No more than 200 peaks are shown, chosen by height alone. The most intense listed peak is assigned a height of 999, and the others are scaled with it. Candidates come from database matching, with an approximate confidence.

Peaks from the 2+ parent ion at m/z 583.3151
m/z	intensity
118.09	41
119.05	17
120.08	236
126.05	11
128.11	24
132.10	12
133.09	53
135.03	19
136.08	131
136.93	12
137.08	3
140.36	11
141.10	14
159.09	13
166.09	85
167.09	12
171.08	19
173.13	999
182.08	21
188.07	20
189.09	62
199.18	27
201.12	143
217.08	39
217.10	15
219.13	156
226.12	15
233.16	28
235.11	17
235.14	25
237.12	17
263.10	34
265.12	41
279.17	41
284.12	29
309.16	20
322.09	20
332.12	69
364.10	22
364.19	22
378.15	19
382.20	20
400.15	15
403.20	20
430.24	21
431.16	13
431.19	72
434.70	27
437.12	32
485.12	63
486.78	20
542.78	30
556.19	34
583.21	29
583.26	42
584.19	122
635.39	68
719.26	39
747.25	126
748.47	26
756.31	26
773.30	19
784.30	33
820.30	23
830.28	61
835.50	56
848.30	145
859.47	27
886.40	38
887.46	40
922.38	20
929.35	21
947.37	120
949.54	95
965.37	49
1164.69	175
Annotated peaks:
y1	166.09
y2	279.17
y5	635.39
y6	748.47
y7	835.50
y8	949.54
b2	217.08
b8	887.46
b4-H2O	400.15
a2	189.09
F immonium	120.08
y1 isotope	167.09
Ranking:
#1 SENSISRLLF - 99%
Mods: none
Theoretical neutral mass: 1164.6139 Da
Explained intensity: 18%
Bonds covered: 6 of 9
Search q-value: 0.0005
Species: Homo sapiens
Observed mass: 1164.616 Da

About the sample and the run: Sample species: Homo sapiens. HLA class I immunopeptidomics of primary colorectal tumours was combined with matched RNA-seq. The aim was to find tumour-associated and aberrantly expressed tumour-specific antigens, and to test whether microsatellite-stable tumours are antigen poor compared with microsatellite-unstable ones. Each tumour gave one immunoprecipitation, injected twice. Conditions of this sample: material: primary tumor tissue (colon); clinical group: colorectal signet ring cell carcinoma; extract: HLA class I peptides (W6/32 immunoprecipitation). These are peptides measured without any protease digest. Acquisition was done on Orbitrap Ascend.